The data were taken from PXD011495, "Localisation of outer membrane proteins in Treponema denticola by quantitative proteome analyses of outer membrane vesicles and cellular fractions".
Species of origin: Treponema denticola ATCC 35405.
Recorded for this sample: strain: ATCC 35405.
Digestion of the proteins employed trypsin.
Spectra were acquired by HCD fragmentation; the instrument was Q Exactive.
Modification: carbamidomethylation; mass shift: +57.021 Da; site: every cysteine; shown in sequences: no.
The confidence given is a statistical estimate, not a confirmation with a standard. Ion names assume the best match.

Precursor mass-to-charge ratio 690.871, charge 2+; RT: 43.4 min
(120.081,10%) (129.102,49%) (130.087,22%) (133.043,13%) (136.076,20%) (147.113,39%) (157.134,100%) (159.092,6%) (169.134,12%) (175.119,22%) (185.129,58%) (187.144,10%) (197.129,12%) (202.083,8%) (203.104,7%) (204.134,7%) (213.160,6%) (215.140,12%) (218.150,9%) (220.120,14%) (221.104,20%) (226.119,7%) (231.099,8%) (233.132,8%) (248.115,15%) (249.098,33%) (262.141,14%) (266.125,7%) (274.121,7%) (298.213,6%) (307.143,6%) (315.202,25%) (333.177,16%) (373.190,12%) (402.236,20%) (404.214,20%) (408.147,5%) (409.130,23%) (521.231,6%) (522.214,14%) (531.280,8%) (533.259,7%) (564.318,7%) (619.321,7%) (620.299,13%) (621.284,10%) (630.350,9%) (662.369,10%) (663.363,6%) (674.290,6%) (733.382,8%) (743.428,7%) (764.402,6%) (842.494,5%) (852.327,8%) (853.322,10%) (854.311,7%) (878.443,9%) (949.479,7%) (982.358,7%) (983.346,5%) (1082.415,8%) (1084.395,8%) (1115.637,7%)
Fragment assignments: 147.11 is y1; 218.15 is y2; 315.20 is y3; 402.24 is y4; 531.28 is y5; 630.35 is y6; 743.43 is y7; 842.49 is y8; 266.13 is b2; 129.10 is y1-H2O; 130.09 is y1-NH3; 248.12 is b2-H2O; 249.10 is b2-NH3; 408.15 is b3-H2O; 409.13 is b3-NH3; 521.23 is b4-H2O; 522.21 is b4-NH3; 620.30 is b5-H2O; 621.28 is b5-NH3; 733.38 is b6-H2O; 373.19 is internal-CLV; 133.04 is imm. C(cam)
Peptide call: QHCLVIVESPAK 99%
Chemical formula: C60H101N17O18S | Calculated monoisotopic mass: 1379.7231 Da | Intensity explained: 40% | Bonds covered: 9 of 11 | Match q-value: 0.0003 | Taxon: Treponema denticola | Observed mass: 1379.727 Da